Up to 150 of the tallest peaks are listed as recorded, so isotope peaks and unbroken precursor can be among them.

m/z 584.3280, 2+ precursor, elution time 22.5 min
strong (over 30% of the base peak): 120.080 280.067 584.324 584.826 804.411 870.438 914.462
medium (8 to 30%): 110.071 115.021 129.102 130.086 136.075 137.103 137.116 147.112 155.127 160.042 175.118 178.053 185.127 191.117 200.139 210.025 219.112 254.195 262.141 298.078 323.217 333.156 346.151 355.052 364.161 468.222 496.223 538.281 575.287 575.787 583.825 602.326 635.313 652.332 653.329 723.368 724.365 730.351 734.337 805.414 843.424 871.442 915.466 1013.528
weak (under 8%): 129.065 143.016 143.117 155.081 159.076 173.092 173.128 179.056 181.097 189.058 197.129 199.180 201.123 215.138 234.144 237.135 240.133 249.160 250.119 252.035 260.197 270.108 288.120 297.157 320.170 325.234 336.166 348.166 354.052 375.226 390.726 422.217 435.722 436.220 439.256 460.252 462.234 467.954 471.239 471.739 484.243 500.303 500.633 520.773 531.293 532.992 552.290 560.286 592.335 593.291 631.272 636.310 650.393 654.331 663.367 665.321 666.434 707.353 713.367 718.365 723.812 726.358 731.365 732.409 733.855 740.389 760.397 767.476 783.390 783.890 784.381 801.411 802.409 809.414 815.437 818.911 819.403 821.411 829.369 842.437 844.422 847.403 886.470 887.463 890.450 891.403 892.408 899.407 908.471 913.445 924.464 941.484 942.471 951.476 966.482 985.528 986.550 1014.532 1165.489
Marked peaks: none made
First choice: unknown
Neutral mass: 1166.641 Da

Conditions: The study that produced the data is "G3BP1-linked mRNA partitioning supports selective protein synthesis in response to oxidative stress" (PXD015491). Sample origin: Homo sapiens. Experimental condition: strain: PC-3; material: cells; extract: streptavidin pull-down of APEX-biotinylated proteins; silac mix: light empty-vector APEX control and heavy APEX-G3BP1. Protease: trypsin. These are HCD spectra acquired on Orbitrap Fusion Lumos.